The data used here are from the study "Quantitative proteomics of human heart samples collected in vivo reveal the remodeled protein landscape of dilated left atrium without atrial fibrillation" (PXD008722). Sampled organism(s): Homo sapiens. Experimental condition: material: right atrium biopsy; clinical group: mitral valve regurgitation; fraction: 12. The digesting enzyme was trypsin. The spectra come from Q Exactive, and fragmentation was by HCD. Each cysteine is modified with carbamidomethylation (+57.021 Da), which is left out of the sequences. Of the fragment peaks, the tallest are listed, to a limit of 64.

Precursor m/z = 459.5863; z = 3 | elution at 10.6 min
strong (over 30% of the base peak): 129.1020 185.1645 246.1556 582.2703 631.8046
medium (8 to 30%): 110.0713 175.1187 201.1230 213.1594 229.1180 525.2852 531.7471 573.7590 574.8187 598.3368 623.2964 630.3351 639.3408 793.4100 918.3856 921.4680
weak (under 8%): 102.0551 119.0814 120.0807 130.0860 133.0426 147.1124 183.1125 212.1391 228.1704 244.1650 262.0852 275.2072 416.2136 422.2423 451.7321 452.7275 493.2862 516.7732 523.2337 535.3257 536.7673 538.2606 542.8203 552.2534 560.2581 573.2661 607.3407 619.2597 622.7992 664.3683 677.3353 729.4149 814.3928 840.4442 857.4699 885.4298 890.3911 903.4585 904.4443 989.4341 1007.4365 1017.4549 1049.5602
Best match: VEVKQEEIM(+15.99)KK [firm]
Formula: C59H105N15O20S; Monoisotopic mass: 1375.7381 Da; Mass error: -0.7 ppm; Bond coverage: 10 of 10; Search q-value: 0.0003; Taxon: Homo sapiens; Order taken from the database: none
Fragment assignments: [(102.0551, "imm. E"), (129.1020, "y1-H2O"), (130.0860, "y1-NH3"), (147.1124, "y1"), (201.1230, "a2"), (229.1180, "b2"), (275.2072, "y2"), (422.2423, "y3"), (452.7275, "y7-NH3++"), (493.2862, "y8-CH4SO++"), (516.7732, "y8-NH3++"), (525.2852, "y8++"), (535.3257, "y4"), (542.8203, "y9-CH4SO++"), (574.8187, "y9++"), (607.3407, "y10-CH4SO++"), (630.3351, "y10-H2O++"), (639.3408, "y10++"), (664.3683, "y5"), (729.4149, "y6-CH4SO"), (793.4100, "y6"), (857.4699, "y7-CH4SO"), (903.4585, "y7-H2O"), (904.4443, "y7-NH3"), (921.4680, "y7"), (1049.5602, "y8")]